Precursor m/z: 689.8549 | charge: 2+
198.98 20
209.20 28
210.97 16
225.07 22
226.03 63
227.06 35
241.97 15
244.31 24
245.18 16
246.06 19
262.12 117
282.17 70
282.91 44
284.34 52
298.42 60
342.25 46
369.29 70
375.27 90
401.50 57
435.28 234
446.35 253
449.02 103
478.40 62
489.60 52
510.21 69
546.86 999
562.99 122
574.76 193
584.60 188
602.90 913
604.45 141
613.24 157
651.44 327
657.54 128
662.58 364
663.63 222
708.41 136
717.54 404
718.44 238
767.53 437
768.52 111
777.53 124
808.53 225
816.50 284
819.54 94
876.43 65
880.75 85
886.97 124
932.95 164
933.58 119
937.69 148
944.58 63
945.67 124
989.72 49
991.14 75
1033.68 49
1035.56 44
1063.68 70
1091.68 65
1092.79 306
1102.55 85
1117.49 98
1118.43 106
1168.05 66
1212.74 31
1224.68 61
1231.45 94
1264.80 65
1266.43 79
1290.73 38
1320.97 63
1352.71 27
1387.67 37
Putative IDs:
- (+42.01)-MNFQVTGLALDK: near certain
Share of listed intensity explained: 24%
Backbone bonds with an ion: 7 of 11
Species: Mus musculus
Neutral mass: 1377.695 Da
Order not shown by the fragments: M1-N2, T6-L8, D11-K12
Assigned peaks:
| m/z | ion |
|---|---|
| 717.54 | y7 |
| 662.58 | b5 |
| 816.50 | y8 |
| 446.35 | y4 |
| 718.44 | y7 iso1 |
| 435.28 | b3 |
| 933.58 | b8 |
| 262.12 | y2 |
| 1117.49 | b10 |
| 375.27 | y3 |
| 1091.68 | y10 |
| 944.58 | y9 |
| 244.31 | y2-H2O |

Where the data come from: The sample analysed here came from Mus musculus. Sample conditions: material: testis lysate; treatment: immunoprecipitation with anti-ASB9 antibody; extract: ASB9 immunoprecipitate, in-gel digest. Cleaved with trypsin. Measured on LTQ Orbitrap Velos. Fragments were measured at unit resolution, so match them within 0.5 m/z.